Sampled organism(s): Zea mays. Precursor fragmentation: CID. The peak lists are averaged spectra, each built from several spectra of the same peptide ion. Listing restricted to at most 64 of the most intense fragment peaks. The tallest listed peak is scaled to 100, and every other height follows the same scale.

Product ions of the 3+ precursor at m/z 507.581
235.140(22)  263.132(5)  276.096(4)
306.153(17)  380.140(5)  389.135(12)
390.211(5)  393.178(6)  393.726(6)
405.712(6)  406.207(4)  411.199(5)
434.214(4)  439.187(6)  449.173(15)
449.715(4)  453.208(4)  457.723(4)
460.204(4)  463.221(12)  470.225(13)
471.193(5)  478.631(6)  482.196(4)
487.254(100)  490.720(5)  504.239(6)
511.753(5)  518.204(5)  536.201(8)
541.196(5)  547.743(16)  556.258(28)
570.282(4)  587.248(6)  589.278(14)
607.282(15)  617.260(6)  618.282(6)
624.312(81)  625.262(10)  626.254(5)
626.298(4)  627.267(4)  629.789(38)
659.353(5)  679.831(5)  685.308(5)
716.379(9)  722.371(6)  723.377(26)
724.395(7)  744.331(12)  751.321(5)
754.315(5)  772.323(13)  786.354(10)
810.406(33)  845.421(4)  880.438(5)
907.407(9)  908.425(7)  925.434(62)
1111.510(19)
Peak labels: a2+ at 235.140, b2+ at 263.132, WDS internal at 389.135, y7++ at 405.712, y7++ M+1 at 406.207, DSVH internal at 439.187, FWD internal at 449.173, y8++ at 463.221, y4-NH3+ at 470.225, y4+ at 487.254, FWDS internal at 536.201, y9-NH3++ at 547.743, y9++ at 556.258, y5-NH3+ at 607.282, y5+ at 624.312, y10++ at 629.789, y6+ at 723.377, y7+ at 810.406, y8+ at 925.434, y9+ at 1111.510
ID: YVFWDSVHPSQR (very high)
Mods: none
Elemental formula: C71H97N19O19
Calculated monoisotopic mass: 1519.7208 Da
Share of listed intensity explained: 65%
Cleavages seen: 7 of 11
Order not fixed by the main ion series: Y1-V2, P9-R12